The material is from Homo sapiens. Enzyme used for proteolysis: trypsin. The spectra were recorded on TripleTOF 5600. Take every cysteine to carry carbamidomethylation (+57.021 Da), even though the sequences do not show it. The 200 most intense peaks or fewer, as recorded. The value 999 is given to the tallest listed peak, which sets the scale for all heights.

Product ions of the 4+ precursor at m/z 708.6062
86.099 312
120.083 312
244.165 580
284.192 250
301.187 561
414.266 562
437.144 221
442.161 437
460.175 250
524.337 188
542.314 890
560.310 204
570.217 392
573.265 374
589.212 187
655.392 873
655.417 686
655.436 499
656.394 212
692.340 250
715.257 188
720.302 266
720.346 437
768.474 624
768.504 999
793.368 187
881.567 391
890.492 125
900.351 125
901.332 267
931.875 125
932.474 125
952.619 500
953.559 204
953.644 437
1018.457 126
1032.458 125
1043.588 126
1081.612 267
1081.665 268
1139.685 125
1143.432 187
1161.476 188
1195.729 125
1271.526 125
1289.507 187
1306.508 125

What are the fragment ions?
244.165 = y2, 301.187 = y3, 414.266 = y4, 655.417 = y6, 768.504 = y7, 881.567 = y8, 952.619 = y9, 1081.665 = y10, 284.192 = b3, 573.265 = b5, 720.346 = b6, 1161.476 = b10, 1271.526 = b11-H2O, 692.340 = a6, 570.217 = internal PDNDQ, 86.099 = L/I immonium, 120.083 = F immonium

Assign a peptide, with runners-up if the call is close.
{"LGLCEFPDNDQFSNLEALLIQIGPK": "99%"}

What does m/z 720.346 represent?
Assignment for m/z 720.346: b6, i.e. the first 6 residues (LGLCEF), charge 1+.

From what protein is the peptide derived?
DNA mismatch repair protein Msh2 (MSH2, P43246), residues 173 to 197.